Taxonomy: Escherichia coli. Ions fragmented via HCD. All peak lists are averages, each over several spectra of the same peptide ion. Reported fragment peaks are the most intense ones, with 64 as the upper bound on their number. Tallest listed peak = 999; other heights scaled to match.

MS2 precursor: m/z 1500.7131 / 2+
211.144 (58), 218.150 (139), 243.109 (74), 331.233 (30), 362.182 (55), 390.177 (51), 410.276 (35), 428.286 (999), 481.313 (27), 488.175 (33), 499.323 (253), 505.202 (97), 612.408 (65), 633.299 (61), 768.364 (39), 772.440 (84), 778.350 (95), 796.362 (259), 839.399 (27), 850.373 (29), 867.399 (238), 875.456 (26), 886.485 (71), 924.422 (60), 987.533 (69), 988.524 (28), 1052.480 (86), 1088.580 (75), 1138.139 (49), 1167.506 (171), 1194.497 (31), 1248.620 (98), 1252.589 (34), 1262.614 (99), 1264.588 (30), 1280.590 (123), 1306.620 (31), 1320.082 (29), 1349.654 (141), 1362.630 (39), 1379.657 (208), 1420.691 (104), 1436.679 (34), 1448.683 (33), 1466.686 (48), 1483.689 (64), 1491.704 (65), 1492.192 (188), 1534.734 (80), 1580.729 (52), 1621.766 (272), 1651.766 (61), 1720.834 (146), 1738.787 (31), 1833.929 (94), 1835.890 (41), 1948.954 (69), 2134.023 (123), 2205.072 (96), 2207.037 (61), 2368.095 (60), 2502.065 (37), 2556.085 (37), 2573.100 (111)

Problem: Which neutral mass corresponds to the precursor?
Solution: From (m/z − 1.00728) × 2 we get 2999.412 Da.

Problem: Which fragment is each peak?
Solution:
211.144  int PL
218.150  y2
243.109  b3
331.233  y3
362.182  a4
390.177  b4
410.276  y4-H2O
428.286  y4
488.175  b5-NH3
499.323  y5
505.202  b5
612.408  y6
633.299  b6
768.364  a7
772.440  y7
778.350  b7-H2O
796.362  b7
839.399  a8
850.373  b8-NH3
867.399  b8
886.485  y8
924.422  b9
987.533  y9
988.524  y9 iso1
1052.480  b10
1088.580  y10
1167.506  b11
1248.620  y23^2
1252.589  a12
1262.614  y11
1280.590  b12
1349.654  y12
1362.630  b13-NH3
1379.657  b13
1420.691  y13
1436.679  y26^2
1448.683  b14-H2O
1466.686  b14
1491.704  parent-H2O^2
1492.192  parent-NH3^2
1534.734  y14
1580.729  b15
1621.766  y15
1651.766  b16
1720.834  y16
1738.787  b17
1833.929  y17
1948.954  y18
2134.023  y20
2205.072  y21

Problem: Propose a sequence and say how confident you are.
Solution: GANFDKYAGQDIVSNASC[Propionamide]TTNC[Carbamidomethyl]LAPLAK
ID confidence: confident
Other candidates: none

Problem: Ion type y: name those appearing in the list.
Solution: y2, y3, y4, y5, y6, y7, y8, y9, y10, y11, y12, y13, y14, y15, y16, y17, y18, y20, y21, y23 and y26.

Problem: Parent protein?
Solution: Glyceraldehyde-3-phosphate dehydrogenase A (gapA, P0A9B2), residues 133 to 160.

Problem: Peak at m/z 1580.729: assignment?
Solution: At m/z 1580.729 the ion is b15, which denotes the first 15 residues (GANFDKYAGQDIVSN), charge 1+.

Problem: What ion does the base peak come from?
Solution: m/z 428.286 is assigned as y4, that is, the last 4 residues (PLAK), charge 1+.